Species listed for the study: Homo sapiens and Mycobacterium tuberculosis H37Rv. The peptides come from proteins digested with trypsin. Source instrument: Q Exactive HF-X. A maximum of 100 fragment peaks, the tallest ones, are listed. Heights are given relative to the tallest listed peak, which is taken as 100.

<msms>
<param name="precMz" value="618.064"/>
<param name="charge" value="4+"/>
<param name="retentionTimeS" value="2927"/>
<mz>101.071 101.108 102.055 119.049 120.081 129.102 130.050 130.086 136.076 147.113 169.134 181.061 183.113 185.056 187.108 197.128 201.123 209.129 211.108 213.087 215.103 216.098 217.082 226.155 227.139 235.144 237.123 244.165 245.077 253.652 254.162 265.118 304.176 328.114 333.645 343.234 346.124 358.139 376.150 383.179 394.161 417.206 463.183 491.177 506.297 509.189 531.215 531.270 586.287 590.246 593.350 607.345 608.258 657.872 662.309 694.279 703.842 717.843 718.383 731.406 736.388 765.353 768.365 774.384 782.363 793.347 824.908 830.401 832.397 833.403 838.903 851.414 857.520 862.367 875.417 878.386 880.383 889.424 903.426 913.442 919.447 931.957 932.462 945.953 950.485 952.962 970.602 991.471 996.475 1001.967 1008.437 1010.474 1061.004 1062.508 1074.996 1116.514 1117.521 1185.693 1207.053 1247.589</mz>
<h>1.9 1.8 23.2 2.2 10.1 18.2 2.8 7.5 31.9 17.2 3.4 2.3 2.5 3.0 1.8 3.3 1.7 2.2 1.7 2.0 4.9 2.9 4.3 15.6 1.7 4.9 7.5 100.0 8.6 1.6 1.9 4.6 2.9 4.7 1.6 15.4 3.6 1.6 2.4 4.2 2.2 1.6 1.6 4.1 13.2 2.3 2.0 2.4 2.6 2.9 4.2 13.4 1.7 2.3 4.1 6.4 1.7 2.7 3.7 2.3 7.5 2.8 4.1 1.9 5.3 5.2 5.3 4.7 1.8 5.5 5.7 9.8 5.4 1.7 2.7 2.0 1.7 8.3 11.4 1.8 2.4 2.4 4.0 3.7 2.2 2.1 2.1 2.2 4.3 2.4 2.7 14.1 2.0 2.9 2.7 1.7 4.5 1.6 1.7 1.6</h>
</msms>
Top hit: DSGRDYVSQFEGSALGK[Carbamidomethyl]QLNLK
Probability: 70%
Assignments:
147.113  y1
244.165  y4^2
857.520  y7
970.602  y8
1185.693  y11
593.350  y11^2
657.872  y12^2
731.406  y13^2
531.215  b5
694.279  b6
793.347  b7
880.383  b8
1008.437  b9
129.102  y1-H2O
130.086  y1-NH3
185.056  b2-H2O
862.367  b8-H2O
765.353  a7
216.098  internal-GSA
101.071  Imm-Q
101.108  Imm-K
102.055  Imm-E
120.081  Imm-F
136.076  Imm-Y